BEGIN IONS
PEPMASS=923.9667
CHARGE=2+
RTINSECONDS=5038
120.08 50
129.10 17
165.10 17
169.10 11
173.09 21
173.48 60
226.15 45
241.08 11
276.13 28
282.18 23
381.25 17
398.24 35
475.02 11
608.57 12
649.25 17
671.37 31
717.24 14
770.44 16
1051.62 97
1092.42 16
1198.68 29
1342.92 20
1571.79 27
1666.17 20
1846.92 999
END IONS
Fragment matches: 173.09 (y(2)), 398.24 (y(4)), 671.37 (y(7)), 770.44 (y(8)), 1051.62 (y(11)), 1198.68 (y(12)), 1571.79 (y(15)), 276.13 (b(2)), 649.25 (b(5)), 1846.92 (prec), 282.18 (int(PAL)), 381.25 (int(PALV)), 120.08 (imm. F)
Sequence: FQEEDFPALVSSVPKPG (prob. 90%)
Error: +2.1 ppm | From protein: E3 ubiquitin-protein ligase ZNF598 (ZNF598, Q86UK7) | Protein positions: 481-497 | Organism: Homo sapiens | Residues whose order the peaks leave open: F1-Q2, E3-D5, P7-L9, S11-V13, P14-K15, P16-G17

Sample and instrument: Species: Homo sapiens. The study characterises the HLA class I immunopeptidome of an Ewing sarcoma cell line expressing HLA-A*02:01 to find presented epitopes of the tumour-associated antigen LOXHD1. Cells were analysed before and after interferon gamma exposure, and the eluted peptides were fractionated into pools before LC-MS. Sample conditions: run type: fraction series; strain: SK-N-MC expressing HLA-A*02:01; material: cells; health: Ewing sarcoma; treatment: untreated; extract: HLA class I peptides (bb7.2 immunoprecipitation); fraction: 8. The peptides under study were measured in the absence of a protease digestion step. Mass spectrometer: Orbitrap Fusion.